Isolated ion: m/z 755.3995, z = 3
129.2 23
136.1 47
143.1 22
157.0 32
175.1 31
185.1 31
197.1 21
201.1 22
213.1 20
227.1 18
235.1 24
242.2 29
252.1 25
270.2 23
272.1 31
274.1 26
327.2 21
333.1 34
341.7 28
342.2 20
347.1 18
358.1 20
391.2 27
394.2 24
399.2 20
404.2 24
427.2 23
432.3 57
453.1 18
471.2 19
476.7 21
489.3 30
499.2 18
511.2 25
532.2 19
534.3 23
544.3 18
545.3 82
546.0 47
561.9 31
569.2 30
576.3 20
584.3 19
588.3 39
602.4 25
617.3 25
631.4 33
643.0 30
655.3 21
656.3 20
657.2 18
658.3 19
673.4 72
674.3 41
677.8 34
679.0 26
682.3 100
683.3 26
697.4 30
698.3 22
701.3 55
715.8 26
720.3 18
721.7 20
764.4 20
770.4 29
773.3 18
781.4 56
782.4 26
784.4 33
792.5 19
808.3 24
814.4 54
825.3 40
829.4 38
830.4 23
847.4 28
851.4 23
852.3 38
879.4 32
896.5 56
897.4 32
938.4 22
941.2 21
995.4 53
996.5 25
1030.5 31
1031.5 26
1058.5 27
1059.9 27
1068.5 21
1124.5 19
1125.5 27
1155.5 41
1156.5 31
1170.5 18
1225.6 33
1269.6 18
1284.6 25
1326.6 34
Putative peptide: AVNHFQQLTTEVDVHLSVAR - confident
Mods: none; Chemical formula: C99H158N30O31; Theoretical neutral mass: 2263.1709 Da; Mass error: +2.5 ppm; Bonds covered: 13 of 19; From protein: Ribosome hibernation promoting factor (hpf, Q10ZL6); Residues: 27-46; Taxon: Trichodesmium erythraeum; Order not shown by the fragments: A1-F5, S17-A19
Explained peaks:
ion	m/z
a2 or b3(2+)	143.1
y1-18	157.0
y1	175.1
y6(2+)	341.7
y7(2+)	391.2
b4-18	404.2
y4	432.3
y5	545.3
b10-18(2+)	561.9
b5	569.2
y6	682.3
y6+i	683.3
b6 or b19(3+)	697.4
y13(2+)	720.3
y7-17	764.4
y7	781.4
y7+i	782.4
y14(2+)	784.4
b7-17	808.3
b7	825.3
b15-18(2+)	851.4
y8	896.5
y8+i	897.4
b8	938.4
y9	995.4
y9+i	996.5
y10	1124.5
y11	1225.6
b11	1269.6
y12	1326.6

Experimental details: Species: Trichodesmium erythraeum IMS101. The peptides result from digestion with trypsin. Spectrometer: Orbitrap Fusion. The fragment scans are low resolution (about ±0.5 m/z).